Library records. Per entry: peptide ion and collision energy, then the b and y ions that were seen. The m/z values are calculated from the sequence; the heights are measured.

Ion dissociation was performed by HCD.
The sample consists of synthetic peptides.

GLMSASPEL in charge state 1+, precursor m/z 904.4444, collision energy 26
261.145;3 (y2+), 302.153;2 (b3+), 358.197;100 (y3+), 389.185;6 (b4+), 445.229;40 (y4+), 460.222;6 (b5+),
547.254;24 (b6+), 603.298;2 (y6+), 644.307;2 (b7+), 734.339;4 (y7+), 773.350;5 (b8+)

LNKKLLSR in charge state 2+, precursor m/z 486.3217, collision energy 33
175.119;28 (y1+), 228.134;12 (b2+), 262.151;11 (y2+), 308.711;2 (y5++), 356.229;2 (b3+), 372.758;29 (y6++),
375.235;24 (y3+), 429.780;44 (y7++), 484.324;4 (b4+), 488.319;85 (y4+), 597.408;3 (b5+), 616.414;100 (y5+),
744.509;47 (y6+)

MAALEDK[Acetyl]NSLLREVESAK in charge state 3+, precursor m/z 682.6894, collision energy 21
203.085;34 (b2+), 274.122;34 (b3+), 305.182;2 (y3+), 387.206;10 (b4+), 409.722;1 (y7++), 466.264;1 (y8++),
516.249;4 (b5+), 566.322;2 (y10++), 623.344;4 (y11++), 631.276;1 (b6+), 708.396;10 (y12++), 765.910;34 (y13++),
830.431;91 (y14++), 886.973;55 (y15++), 922.492;100 (y16++), 958.010;40 (y17++)

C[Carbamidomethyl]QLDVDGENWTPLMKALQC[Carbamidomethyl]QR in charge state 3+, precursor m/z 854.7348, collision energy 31
175.119;18 (y1+), 289.096;68 (b2+), 402.181;21 (b3+), 463.208;9 (y3+), 517.208;17 (b4+), 591.267;15 (y4+),
616.276;7 (b5+), 622.834;29 (y10++), 673.358;18 (y11++), 704.351;12 (y5+), 766.397;7 (y12++), 775.388;30 (y6+),
823.419;13 (y13++), 887.940;4 (y14++), 903.483;19 (y7+), 916.451;26 (y15++), 973.964;31 (y16++), 1023.498;16 (y17++),
1034.523;17 (y8+), 1081.012;26 (y18++), 1137.554;27 (y19++), 1147.607;5 (y9+), 1244.660;100 (y10+), 1345.708;24 (y11+),
1531.787;6 (y12+)

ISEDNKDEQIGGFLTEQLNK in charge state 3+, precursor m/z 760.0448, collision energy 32
147.113;8 (y1+), 201.123;27 (b2+), 261.156;36 (y2+), 374.240;24 (y3+), 502.298;24 (y4+), 530.233;26 (b9++),
631.341;29 (y5+), 643.797;5 (b12++), 732.389;95 (y6+), 845.473;55 (y7+), 931.400;21 (b8+), 992.541;8 (y8+),
1039.505;6 (y18++), 1049.563;29 (y9+), 1059.459;51 (b9+), 1083.021;19 (y19++), 1106.584;100 (y10+), 1219.668;17 (y11+),
1286.586;6 (b12+)

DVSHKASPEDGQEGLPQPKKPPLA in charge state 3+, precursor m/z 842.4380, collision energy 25
397.245;100 (y4+), 439.194;14 (b4+), 488.303;100 (y9++), 567.289;43 (b5+), 638.326;14 (b6+), 690.805;14 (b13++),
719.316;71 (b14++), 725.358;29 (b7+), 730.417;43 (y14++), 750.487;57 (y7+), 775.858;71 (b15++), 888.413;14 (b17++),
900.978;29 (y17++), 944.494;29 (y18++), 975.599;86 (y9+), 980.013;43 (y19++), 1065.035;29 (b20++)

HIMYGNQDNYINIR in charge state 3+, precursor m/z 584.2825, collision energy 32
175.119;48 (y1+), 251.150;38 (b2+), 288.203;22 (y2+), 382.191;55 (b3+), 402.246;98 (y3+), 515.330;100 (y4+),
545.254;59 (b4+), 602.276;37 (b5+), 678.393;51 (y5+), 716.318;20 (b6+), 792.436;60 (y6+), 907.463;47 (y7+),
1073.447;9 (b9+)

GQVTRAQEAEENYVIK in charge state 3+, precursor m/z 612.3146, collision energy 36
147.113;47 (y1+), 186.087;100 (b2+), 260.197;47 (y2+), 285.156;6 (b3+), 307.174;2 (b6++), 359.265;15 (y3+),
522.329;9 (y4+), 542.305;6 (b5+), 613.342;6 (b6+), 636.372;12 (y5+), 725.370;5 (y12++), 741.400;10 (b7+),
765.414;18 (y6+), 775.894;23 (y13++), 825.428;41 (y14++), 870.443;13 (b8+), 894.457;20 (y7+), 941.480;6 (b9+),
965.494;15 (y8+), 1094.536;5 (y9+), 1293.632;2 (y11+)

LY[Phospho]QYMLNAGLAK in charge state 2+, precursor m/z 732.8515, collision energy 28
147.113;14 (y1+), 218.150;14 (y2+), 331.234;3 (y3+), 357.121;95 (b2+), 388.255;17 (y4+), 459.293;18 (y5+),
485.180;75 (b3+), 573.336;42 (y6+), 648.243;27 (b4+), 686.420;60 (y7+), 779.283;10 (b5+), 817.460;79 (y8+),
980.523;100 (y9+), 1077.448;2 (b8+), 1108.582;67 (y10+), 1351.612;23 (y11+)

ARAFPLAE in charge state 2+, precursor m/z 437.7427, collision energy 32
148.060;96 (y1+), 219.098;49 (y2+), 223.629;1 (b4++), 228.146;6 (b2+), 272.156;22 (b5++), 299.183;4 (b3+),
328.698;2 (b6++), 429.234;7 (y4+), 446.251;100 (b4+), 543.304;8 (b5+), 656.388;89 (b6+), 727.425;32 (b7+)

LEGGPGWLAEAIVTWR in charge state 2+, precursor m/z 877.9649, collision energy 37
175.119;22 (y1+), 243.134;9 (b2+), 357.177;1 (b4+), 361.198;10 (y2+), 462.246;25 (y3+), 511.251;5 (b6+),
561.314;24 (y4+), 674.398;15 (y5+), 697.330;6 (b7+), 699.880;2 (y12++), 745.436;40 (y6+), 810.414;2 (b8+),
874.478;40 (y7+), 945.515;100 (y8+), 1058.599;88 (y9+), 1244.679;20 (y10+), 1301.700;16 (y11+), 1398.753;12 (y12+),
1455.774;2 (y13+), 1512.796;9 (y14+)

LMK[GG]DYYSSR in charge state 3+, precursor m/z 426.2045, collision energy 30
175.095;2 (y3++), 175.119;14 (y1+), 245.132;9 (b2+), 256.627;4 (y4++), 262.151;12 (y2+), 349.183;100 (y3+),
487.270;3 (b3+), 512.246;50 (y4+), 516.741;5 (y7++), 582.261;2 (y8++), 602.297;4 (b4+), 675.310;18 (y5+),
765.360;6 (b5+), 790.337;22 (y6+)